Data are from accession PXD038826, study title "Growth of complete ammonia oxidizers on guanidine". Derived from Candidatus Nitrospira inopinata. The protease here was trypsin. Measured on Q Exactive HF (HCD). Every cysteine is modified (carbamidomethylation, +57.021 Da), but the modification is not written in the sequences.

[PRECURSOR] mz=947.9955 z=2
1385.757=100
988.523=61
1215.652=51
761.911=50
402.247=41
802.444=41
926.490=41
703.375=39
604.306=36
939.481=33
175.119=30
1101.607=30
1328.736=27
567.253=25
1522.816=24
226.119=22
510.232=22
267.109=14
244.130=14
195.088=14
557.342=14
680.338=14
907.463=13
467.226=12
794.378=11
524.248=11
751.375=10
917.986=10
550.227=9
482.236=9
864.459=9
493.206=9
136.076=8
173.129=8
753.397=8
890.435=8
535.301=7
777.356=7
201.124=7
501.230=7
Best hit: (+43.01)-SIEHGLNLWVVSDNLR
Probability: 85%
PTMs: carbamylation on the N-terminus
Chemical formula: C83H131N25O26
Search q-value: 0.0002
From protein: Aspartate-semialdehyde dehydrogenase (asd, A0A0S4KP53)
Order not fixed by the main ion series: S1-I2, S12-D13, N14-L15
Ion assignments:
  175.119 y1
  402.247 y3
  604.306 y5
  703.375 y6
  802.444 y7
  988.523 y8
  1101.607 y9
  1215.652 y10
  1328.736 y11
  1385.757 y12
  1522.816 y13
  761.911 y13^2
  244.130 b2
  510.232 b4
  567.253 b5
  680.338 b6
  794.378 b7
  907.463 b8
  753.397 y13-NH3^2
  226.119 b2-H2O
  777.356 b7-NH3
  890.435 b8-NH3
  482.236 a4
  939.481 precursor-NH3^2
  195.088 int(HG)
  267.109 int(EH)